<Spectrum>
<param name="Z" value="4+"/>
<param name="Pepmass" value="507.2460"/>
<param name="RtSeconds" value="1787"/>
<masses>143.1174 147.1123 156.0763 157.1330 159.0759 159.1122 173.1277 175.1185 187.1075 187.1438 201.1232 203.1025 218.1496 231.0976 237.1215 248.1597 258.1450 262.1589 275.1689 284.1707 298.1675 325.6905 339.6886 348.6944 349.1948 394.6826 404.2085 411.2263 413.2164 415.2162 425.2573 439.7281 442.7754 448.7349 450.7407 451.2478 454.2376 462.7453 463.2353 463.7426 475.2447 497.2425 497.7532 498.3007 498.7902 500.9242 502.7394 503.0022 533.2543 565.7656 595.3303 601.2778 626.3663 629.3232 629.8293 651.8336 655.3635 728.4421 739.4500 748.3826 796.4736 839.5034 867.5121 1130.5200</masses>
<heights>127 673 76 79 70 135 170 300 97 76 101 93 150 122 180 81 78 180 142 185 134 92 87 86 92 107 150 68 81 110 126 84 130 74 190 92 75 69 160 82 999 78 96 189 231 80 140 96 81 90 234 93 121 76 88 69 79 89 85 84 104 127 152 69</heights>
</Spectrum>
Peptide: TVRTHTEADGQ(+0.98)FRN(+0.98)YTK 95%
Modified residues: deamidation on Q11 and deamidation on N14
Formula: C86H132N26O31
Precursor error: -0.1 ppm
Share of listed intensity explained: 30%
Neutral mass: 2024.955 Da
Peaks accounted for: 147.1123 (y1+), 248.1597 (y2+), 411.2263 (y3+), 415.2162 (y6++), 1130.5200 (y9+), 565.7656 (y9++), 601.2778 (y10++), 201.1232 (b2+), 595.3303 (b5+), 298.1675 (b5++), 348.6944 (b6++), 413.2164 (b7++), 448.7349 (b8++), 339.6886 (b6-H2O++), 404.2085 (b7-H2O++), 439.7281 (b8-H2O++), 497.2425 (b9-H2O++), 173.1277 (a2+), 502.7394 (parent-H2O++++)

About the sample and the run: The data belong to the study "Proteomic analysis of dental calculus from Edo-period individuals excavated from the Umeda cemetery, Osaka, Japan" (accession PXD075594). The proteins underwent trypsin digestion. These are HCD spectra acquired on Q Exactive Plus.